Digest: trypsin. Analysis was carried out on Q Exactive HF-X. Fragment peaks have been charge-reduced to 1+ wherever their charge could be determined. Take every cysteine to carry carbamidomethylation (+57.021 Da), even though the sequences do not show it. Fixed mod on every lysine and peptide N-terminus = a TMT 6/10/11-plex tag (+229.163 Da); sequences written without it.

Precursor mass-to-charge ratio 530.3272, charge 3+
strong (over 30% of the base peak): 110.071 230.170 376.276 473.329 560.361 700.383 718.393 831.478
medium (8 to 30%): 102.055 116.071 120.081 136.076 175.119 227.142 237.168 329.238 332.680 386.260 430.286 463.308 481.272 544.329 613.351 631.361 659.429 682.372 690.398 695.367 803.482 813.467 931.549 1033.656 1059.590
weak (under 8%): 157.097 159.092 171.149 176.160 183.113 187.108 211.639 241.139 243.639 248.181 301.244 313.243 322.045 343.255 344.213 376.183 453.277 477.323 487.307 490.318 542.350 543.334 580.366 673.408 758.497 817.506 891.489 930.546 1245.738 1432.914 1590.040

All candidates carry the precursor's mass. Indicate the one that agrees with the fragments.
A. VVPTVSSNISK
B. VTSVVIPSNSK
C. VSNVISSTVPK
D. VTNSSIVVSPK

D - VTNSSIVVSPK. Matching b and y ions: 3 for A, 5 for B, 4 for C and 13 for D.

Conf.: 99%
Fragment matches: y1 (376.276), y2 (473.329), y2 2+ (237.168), y3 (560.361), y4 (659.429), y5 (758.497), b1 (329.238), b2 (430.286), b3 (544.329), b4 (631.361), b5 (718.393), b6 (831.478), b7 (930.546), y3-H2O (542.350), y3-NH3 (543.334), b4-H2O (613.351), b5-H2O (700.383), b6-H2O (813.467), a1 (301.244), a5 (690.398), a6 (803.482), VS internal (187.108), whole tag (230.170)